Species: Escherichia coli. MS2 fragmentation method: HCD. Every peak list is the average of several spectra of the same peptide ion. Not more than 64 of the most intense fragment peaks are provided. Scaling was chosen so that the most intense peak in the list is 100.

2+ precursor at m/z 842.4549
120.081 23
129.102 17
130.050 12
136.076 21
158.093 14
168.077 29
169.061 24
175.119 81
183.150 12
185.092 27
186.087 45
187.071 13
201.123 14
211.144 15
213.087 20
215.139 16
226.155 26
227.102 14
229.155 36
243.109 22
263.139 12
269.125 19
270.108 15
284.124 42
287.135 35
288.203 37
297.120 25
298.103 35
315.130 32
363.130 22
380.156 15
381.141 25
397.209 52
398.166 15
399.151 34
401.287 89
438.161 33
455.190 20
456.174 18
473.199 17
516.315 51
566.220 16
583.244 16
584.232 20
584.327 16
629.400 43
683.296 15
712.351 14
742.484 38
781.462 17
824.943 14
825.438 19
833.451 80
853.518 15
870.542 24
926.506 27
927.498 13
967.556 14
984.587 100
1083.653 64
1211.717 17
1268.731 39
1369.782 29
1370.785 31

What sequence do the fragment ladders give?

The precursor m/z of 842.4549 at charge 2+ translates to a neutral mass of 1682.895 Da.

y ladder as read from the C-terminus, with water plus a proton (19.018) as the base:
y1 175.119: +156.101 = R
y2 288.203: +113.084 = L/I
y3 401.287: +113.084 = L/I
y4 516.315: +115.028 = D
y5 629.400: +113.085 = L/I
y6 742.484: +113.084 = L/I
y7 870.542: +128.058 = Q
y8 984.587: +114.045 = N
y9 1083.653: +99.066 = V
y10 1211.717: +128.064 = Q
y11 1268.731: +57.014 = G
y12 1369.782: +101.051 = T
The whole peptide (MH+) lies 314.12 above the last y ion, matching a gap (could be Q + W, in either order)

b-ion ladder, read starting at the N-terminus, from a single proton (1.007):
b2 186.087: +185.080 = a gap (could be A + N, or G + Q, in either order)
b3 315.130: +129.043 = E
b5 473.199: +158.069 = a gap (could be A + S, or G + T, in either order)

Result: [185.080 Da]ETGQVNQLLDLLR, incomplete where a mass is shown. Any L could be I.

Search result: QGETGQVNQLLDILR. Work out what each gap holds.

The gap of 185.080 is QG, calculated 185.080.
Its calculated mass is 1682.895 Da, and the precursor gives 1682.895.

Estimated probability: 99%
Fragment annotation:
984.587  y8
401.287  y3
175.119  y1
833.451  parent-H2O(2+)
1083.653  y9
516.315  y4
186.087  b2
629.400  y5
1268.731  y11
742.484  y6
288.203  y2
287.135  a3
298.103  b3-NH3
399.151  b4-NH3
315.130  b3
1370.785  y12 M+1
1369.782  y12
168.077  b2-H2O
297.120  b3-H2O
169.061  b2-NH3
870.542  y7
243.109  int. NQ
455.190  b5-H2O
584.232  b6-NH3
456.174  b5-NH3
1211.717  y10
473.199  b5
583.244  b6-H2O
683.296  b7-NH3
398.166  b4-H2O
853.518  y7-NH3
967.556  y8-NH3
158.093  a2
187.071  int. GE